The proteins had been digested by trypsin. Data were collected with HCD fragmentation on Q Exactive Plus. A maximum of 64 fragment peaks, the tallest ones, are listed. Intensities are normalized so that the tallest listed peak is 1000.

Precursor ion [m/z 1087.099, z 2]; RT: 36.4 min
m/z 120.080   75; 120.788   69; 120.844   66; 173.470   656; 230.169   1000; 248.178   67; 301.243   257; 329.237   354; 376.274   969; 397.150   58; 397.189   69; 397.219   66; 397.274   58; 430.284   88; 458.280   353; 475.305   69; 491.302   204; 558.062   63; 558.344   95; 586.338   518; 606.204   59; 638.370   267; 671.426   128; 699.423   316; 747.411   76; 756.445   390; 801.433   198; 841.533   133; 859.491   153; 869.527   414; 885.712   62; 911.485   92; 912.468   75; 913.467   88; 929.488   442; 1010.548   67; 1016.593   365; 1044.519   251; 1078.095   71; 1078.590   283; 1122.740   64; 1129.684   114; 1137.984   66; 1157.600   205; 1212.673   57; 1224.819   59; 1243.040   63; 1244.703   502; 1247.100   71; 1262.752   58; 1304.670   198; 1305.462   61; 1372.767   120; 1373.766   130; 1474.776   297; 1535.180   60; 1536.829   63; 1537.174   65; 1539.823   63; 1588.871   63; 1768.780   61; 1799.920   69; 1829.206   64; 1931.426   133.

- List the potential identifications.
  1. (+229.16)-VEQLGLFLDQYFDK(+229.16) (0.99)

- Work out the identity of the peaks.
  120.080 -> Imm-F, 230.169 -> intact tag, 301.243 -> a1, 329.237 -> b1, 376.274 -> y1, 430.284 -> a2, 458.280 -> b2, 491.302 -> y2, 558.344 -> a3, 586.338 -> b3, 638.370 -> y3, 671.426 -> a4, 699.423 -> b4, 756.445 -> b5, 801.433 -> y4, 841.533 -> a6, 869.527 -> b6, 911.485 -> y5-H2O, 912.468 -> y5-NH3, 929.488 -> y5, 1016.593 -> b7, 1044.519 -> y6, 1078.095 -> parent-H2O 2+, 1078.590 -> parent-NH3 2+, 1129.684 -> b8, 1157.600 -> y7, 1244.703 -> b9, 1304.670 -> y8, 1372.767 -> b10, 1373.766 -> b10 isotope, 1474.776 -> y10

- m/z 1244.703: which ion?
  m/z: 1244.703 | Ion: b9 | Description: the first 9 residues (VEQLGLFLD), charge 1+

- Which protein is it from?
  Uncharacterized protein (CTHT_0000170, G0RXS0, Chaetomium thermophilum), residues 366 to 379.